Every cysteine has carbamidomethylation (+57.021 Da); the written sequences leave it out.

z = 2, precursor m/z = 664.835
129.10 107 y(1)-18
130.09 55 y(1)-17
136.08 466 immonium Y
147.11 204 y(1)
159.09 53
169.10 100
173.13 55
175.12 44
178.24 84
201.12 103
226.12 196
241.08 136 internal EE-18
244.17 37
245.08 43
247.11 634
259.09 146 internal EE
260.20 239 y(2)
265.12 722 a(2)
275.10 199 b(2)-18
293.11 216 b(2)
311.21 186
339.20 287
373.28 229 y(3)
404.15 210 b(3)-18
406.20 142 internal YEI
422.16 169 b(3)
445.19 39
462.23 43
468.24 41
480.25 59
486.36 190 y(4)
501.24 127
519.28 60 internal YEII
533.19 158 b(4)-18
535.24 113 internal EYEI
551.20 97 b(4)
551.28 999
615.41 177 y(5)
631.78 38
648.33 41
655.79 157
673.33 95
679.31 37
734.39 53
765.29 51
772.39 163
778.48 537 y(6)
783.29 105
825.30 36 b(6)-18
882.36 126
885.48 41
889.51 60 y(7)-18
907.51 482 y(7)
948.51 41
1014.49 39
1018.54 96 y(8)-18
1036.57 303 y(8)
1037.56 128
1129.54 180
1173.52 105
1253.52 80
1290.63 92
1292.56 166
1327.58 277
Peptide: EYEEYEIILK 0.99
Elemental formula: C62H93N11O21; Share of listed intensity explained: 52%; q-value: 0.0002; Protein's organism: Trichoplusia ni; Precursor neutral mass: 1327.655 Da; Order taken from the database: E1-Y2

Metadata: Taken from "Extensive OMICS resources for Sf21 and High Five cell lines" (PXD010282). The study's record names Spodoptera frugiperda and Trichoplusia ni. Cleaved with trypsin. These are deconvoluted peaks, so an ion of higher charge, the precursor included, can appear at its 1+ m/z.